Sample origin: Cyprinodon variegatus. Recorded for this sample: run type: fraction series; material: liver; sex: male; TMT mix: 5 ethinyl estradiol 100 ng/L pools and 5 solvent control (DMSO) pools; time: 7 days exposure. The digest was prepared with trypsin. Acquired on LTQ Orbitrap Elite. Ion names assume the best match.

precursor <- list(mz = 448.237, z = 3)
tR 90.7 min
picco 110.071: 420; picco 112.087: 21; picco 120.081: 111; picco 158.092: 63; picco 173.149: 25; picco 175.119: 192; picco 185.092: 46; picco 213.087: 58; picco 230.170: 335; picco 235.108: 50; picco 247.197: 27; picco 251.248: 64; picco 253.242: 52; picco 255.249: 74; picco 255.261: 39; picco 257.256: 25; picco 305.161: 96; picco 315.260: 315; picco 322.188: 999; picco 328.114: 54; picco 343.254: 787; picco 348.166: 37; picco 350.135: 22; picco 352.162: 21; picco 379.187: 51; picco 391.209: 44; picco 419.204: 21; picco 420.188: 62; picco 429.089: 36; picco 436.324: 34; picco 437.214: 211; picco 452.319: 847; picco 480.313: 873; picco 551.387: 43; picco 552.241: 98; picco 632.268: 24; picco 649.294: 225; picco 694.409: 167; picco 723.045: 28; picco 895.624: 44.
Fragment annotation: 175.119 -> y1, 322.188 -> y2, 437.214 -> y3, 552.241 -> y4, 649.294 -> y5, 343.254 -> b1, 480.313 -> b2, 694.409 -> b4, 158.092 -> y1-NH3, 305.161 -> y2-NH3, 419.204 -> y3-H2O, 420.188 -> y3-NH3, 632.268 -> y5-NH3, 315.260 -> a1, 452.319 -> a2, 551.387 -> a3, 185.092 -> int. DP-CO, 213.087 -> int. DP, 328.114 -> int. DPD, 352.162 -> int. HVD, 110.071 -> immonium H, 112.087 -> immonium R-NH3, 120.081 -> immonium F, 230.170 -> tag ion
Best hit: (tmt)-LHVDPDN(deam)FR
Probability: 99%
Close rivals: -
PTMs: a TMT 6/10/11-plex tag on the N-terminus and deamidation on N7
Calculated mass: 1341.6880 Da
Backbone bonds with an ion: 7 of 8
Residues the ladder does not order: V3-D4